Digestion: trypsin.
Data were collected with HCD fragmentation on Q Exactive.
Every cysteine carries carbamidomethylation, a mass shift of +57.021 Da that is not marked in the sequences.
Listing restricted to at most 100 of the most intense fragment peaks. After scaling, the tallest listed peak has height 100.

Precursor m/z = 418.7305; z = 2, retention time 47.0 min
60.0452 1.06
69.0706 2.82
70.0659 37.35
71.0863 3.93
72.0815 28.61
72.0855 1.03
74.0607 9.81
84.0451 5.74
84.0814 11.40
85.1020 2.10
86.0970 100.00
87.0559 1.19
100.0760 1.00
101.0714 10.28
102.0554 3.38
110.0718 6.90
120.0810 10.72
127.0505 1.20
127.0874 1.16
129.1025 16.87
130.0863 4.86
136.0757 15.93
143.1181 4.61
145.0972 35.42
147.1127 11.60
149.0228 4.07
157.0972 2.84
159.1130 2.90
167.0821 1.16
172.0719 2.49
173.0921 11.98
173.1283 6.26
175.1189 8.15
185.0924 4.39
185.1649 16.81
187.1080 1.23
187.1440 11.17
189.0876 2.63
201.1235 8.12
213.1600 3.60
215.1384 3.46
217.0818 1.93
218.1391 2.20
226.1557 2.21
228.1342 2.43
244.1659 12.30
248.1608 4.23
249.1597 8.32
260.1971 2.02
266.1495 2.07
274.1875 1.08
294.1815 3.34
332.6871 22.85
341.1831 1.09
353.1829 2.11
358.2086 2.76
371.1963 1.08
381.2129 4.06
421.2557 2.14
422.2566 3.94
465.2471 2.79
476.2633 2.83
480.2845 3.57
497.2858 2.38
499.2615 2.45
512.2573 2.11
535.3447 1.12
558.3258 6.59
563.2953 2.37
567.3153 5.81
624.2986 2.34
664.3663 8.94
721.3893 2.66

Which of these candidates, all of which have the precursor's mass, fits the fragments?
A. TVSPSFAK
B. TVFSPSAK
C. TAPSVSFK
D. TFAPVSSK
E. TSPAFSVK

Answer: C, TAPSVSFK. Ion matches (b and y): 2 for A, 2 for B, 8 for C, 1 for D and 3 for E.

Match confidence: almost certain
Explained peaks: 70.0659 [P immonium] | 145.0972 [a2] | 72.0815 [V immonium] | 332.6871 [y6²⁺] | 129.1025 [y1-H2O] | 173.0921 [b2] | 147.1127 [y1] | 84.0814 [K-NH3 immonium] | 120.0810 [F immonium] | 74.0607 [a1] | 664.3663 [y6] | 567.3153 [y5] | 130.0863 [y1-NH3] | 381.2129 [y3] | 480.2845 [y4] | 294.1815 [y2] | 60.0452 [S immonium]